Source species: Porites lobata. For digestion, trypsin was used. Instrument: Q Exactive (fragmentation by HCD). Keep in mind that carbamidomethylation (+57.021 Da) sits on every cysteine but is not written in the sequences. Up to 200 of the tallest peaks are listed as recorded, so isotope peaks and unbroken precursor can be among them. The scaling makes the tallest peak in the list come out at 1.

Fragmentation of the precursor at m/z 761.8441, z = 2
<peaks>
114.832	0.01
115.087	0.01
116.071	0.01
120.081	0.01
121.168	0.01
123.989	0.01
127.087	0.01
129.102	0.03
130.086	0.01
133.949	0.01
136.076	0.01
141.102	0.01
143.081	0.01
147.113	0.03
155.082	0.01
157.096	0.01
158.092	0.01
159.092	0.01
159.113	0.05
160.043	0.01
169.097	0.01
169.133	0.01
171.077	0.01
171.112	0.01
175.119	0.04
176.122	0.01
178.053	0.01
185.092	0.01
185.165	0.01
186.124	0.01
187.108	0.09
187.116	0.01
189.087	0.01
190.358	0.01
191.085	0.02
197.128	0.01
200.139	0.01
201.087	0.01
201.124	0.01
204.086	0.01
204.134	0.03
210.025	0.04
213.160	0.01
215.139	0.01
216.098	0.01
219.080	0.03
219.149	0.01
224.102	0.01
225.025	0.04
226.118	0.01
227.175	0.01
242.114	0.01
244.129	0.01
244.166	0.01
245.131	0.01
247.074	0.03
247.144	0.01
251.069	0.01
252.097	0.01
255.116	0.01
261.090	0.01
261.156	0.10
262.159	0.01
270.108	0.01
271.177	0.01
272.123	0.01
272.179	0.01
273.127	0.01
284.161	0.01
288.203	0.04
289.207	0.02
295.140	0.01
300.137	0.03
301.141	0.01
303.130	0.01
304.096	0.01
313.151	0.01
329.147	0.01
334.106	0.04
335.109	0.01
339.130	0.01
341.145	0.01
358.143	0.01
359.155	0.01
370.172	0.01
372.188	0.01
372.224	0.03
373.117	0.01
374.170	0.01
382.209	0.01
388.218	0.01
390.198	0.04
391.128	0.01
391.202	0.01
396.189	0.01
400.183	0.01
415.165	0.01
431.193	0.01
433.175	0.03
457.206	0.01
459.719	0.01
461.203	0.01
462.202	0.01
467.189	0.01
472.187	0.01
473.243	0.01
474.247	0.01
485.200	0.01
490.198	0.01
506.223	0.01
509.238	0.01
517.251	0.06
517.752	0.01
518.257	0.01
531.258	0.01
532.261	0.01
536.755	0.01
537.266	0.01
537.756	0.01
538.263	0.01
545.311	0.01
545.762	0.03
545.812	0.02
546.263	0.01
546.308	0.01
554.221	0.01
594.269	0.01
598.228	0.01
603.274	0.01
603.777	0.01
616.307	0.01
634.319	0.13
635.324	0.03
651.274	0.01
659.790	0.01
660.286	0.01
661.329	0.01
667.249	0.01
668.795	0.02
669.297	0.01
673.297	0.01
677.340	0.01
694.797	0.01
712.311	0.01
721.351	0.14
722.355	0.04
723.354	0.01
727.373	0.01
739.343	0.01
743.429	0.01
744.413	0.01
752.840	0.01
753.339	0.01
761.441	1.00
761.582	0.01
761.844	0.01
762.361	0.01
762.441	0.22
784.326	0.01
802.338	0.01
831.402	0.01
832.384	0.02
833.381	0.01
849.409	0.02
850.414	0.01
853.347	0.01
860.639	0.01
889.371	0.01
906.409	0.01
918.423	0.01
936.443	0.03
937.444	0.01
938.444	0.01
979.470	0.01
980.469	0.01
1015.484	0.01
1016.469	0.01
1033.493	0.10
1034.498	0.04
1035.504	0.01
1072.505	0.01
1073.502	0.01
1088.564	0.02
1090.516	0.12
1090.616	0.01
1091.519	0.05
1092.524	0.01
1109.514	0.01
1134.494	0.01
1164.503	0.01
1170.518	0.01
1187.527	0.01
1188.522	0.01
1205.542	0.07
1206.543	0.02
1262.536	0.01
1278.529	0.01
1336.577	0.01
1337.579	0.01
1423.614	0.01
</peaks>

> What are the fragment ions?
147.113 y1 +K | 204.134 y2 +G | 261.156 y3 +G | 390.198 y4 +E | 537.266 y5 +F | 634.319 y6 +P | 721.351 y7 +S | 849.409 y8 +Q | 936.443 y9 +S | 1033.493 y10 +P | 517.251 y10++ | 1090.516 y11 +G | 545.762 y11++ | 1205.542 y12 +D | 603.274 y12++ | 1336.577 y13 +M | 668.795 y13++ | 1423.614 y14 +S | 712.311 y14++ | 187.108 b2 +VS | 433.175 b4 +MD | 490.198 b5 +G | 802.338 b8 +PSQ | 889.371 b9 +S | 1262.536 b12 +PFE | 129.102 y1-H2O | 130.086 y1-NH3 | 186.124 y2-H2O | 244.129 y3-NH3 | 372.188 y4-H2O | 616.307 y6-H2O | 831.402 y8-H2O | 832.384 y8-NH3 | 918.423 y9-H2O | 459.719 y9-H2O++ | 1015.484 y10-H2O | 1016.469 y10-NH3 | 1072.505 y11-H2O | 536.755 y11-H2O++ | 1187.527 y12-H2O | 594.269 y12-H2O++ | 659.790 y13-H2O++ | 169.097 b2-H2O | 300.137 b3-H2O | 415.165 b4-H2O | 472.187 b5-H2O | 784.326 b8-H2O | 159.113 a2 | 462.202 a5 | 752.840 parent-H2O++ | 753.339 parent-NH3++ | 761.844 parent++ | 127.087 internal GP-CO | 155.082 internal GP | 157.096 internal PS-CO | 185.092 internal PS | 191.085 internal SM-CO | 216.098 internal SQ | 219.080 internal SM | 224.102 internal GPS-H2O | 242.114 internal GPS | 247.074 internal MD | 270.108 internal DGP | 295.140 internal PSQ-H2O | 303.130 internal SQS | 304.096 internal MDG | 313.151 internal PSQ | 334.106 internal SMD | 370.172 internal GPSQ | 374.170 internal PFE | 391.128 internal SMDG | 400.183 internal PSQS | 431.193 internal PFEG | 461.203 internal SPFE | 120.081 F immonium | 262.159 y3 M+1 | 301.141 b3-H2O M+1 | 335.109 internal SMD M+1 | 391.202 y4 M+1 | 517.752 y10++ M+1 | 518.257 y10++ M+2 | 546.263 y11++ M+1 | 603.777 y12++ M+1 | 635.324 y6 M+1 | 660.286 y13-H2O++ M+1 | 669.297 y13++ M+1 | 722.355 y7 M+1 | 723.354 y7 M+2 | 833.381 y8-NH3 M+1 | 850.414 y8 M+1 | 937.444 y9 M+1 | 938.444 y9 M+2 | 1034.498 y10 M+1 | 1035.504 y10 M+2 | 1073.502 y11-H2O M+1 | 1091.519 y11 M+1 | 1092.524 y11 M+2 | 1188.522 y12-H2O M+1 | 1206.543 y12 M+1 | 1337.579 y13 M+1

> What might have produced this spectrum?
VSMDGPSQSPFEGGK
Conf.: 99%

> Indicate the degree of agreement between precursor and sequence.
That is an error of -2.2 ppm, since the calculated m/z is 761.8458.

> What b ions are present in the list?
b2, b4, b5, b8, b9 and b12.

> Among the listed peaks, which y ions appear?
y1, y2, y3, y4, y5, y6, y7, y8, y9, y10, y11, y12, y13 and y14.

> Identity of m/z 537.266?
What appears at m/z 537.266 is y5, namely the last 5 residues (FEGGK), charge 1+.